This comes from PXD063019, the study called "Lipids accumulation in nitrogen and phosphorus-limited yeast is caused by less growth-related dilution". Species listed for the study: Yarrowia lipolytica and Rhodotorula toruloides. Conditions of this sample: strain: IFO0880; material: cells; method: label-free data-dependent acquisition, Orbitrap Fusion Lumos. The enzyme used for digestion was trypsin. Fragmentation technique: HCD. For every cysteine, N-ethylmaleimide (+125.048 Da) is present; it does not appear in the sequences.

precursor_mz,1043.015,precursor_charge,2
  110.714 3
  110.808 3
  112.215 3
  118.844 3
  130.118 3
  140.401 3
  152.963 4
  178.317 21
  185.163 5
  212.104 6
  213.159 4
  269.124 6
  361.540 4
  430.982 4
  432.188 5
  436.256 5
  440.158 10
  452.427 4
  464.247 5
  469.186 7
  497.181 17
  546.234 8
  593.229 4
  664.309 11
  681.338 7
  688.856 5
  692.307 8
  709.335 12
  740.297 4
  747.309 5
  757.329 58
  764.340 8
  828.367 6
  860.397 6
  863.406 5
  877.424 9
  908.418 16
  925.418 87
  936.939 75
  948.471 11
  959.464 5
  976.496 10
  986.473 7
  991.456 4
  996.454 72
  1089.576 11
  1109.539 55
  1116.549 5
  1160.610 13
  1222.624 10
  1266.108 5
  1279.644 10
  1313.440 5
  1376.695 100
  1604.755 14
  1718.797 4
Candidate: LVGPNCPGIIAPAPNGGGCK
Estimated confidence: 0.99
Alternatives: n/a
Calculated monoisotopic mass: 2084.0183 Da; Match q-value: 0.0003; Residues the ladder does not order: G3-P4, P14-N15, G18-K20
Assigned peaks: y3 432.19, y5 546.23, y7 757.33, y8 828.37, y9 925.42, y10 996.45, y11 1109.54, y12 1222.62, y13 1279.64, y14 1376.70, y14²⁺ 688.86, y15 1604.76, y16 1718.80, y18²⁺ 936.94, y19²⁺ 986.47, b2 213.16, b6 709.34, b8 863.41, b9 976.50, b10 1089.58, b11 1160.61, y7-NH3 740.30, b5-NH3 464.25, b6-NH3 692.31, b9-NH3 959.46, a2 185.16, a6 681.34, internal PN 212.10, internal GPN 269.12, internal PNC 440.16, internal GPNC 497.18